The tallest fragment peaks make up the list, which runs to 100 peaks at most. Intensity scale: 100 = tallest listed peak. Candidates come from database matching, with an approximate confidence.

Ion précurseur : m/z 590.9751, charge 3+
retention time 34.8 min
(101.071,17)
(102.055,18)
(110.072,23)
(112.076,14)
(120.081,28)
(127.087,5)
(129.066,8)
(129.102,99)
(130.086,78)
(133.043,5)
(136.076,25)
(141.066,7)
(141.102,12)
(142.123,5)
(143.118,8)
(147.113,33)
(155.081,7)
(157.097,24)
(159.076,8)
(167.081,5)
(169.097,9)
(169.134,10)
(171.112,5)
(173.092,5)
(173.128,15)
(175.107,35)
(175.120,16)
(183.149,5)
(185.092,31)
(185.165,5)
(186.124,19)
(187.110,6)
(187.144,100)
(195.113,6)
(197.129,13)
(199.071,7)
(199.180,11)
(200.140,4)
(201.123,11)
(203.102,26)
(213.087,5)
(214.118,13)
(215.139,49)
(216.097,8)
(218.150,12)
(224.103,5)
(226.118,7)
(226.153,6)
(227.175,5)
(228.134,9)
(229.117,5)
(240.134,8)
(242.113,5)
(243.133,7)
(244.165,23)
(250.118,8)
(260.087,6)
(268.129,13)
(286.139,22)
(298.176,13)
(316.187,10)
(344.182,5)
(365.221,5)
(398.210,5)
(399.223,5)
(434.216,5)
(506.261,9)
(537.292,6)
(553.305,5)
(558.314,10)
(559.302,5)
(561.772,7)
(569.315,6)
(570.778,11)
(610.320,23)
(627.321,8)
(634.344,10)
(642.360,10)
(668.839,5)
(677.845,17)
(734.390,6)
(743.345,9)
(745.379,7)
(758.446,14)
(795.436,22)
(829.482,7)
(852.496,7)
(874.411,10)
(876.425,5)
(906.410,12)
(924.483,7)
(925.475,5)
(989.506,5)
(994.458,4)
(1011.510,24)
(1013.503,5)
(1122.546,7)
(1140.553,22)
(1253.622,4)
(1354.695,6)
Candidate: TTTITIESEGKGSTFAK
Conf.: 99%
Molecular formula: C76H127N19O29
Precursor error: -0.7 ppm
Share of listed intensity explained: 46%
Cleavages seen: 13 of 16
What each peak is:
102.06 imm E
120.08 imm F
129.10 y1-H2O+
130.09 y1-NH3+
147.11 y1+
175.11 a2+
185.09 b2-H2O+
200.14 y2-H2O+
201.12 y2-NH3+
203.10 b2+
218.15 y2+
286.14 b3-H2O+
298.18 internal TTI-H2O
316.19 internal TTI
344.18 internal TIE
365.22 y3+
399.22 b4-H2O+
506.26 y10++
553.31 y5+
561.77 y11-H2O++
570.78 y11++
610.32 y6+
627.32 y12++
668.84 y13-H2O++
677.85 y13++
734.39 y14++
795.44 y8+
924.48 y9+
1011.51 y10+
1122.55 y11-H2O+
1140.55 y11+
1253.62 y12+
1354.70 y13+

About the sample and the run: Taxonomy: Homo sapiens. Recorded for this sample: material: peripheral blood mononuclear cells; treatment: inflammatory stimulation plus dexamethasone; extract: nuclear proteins; method: Q Exactive LC-MS/MS. Protease: trypsin. Note that fragmentation was by HCD.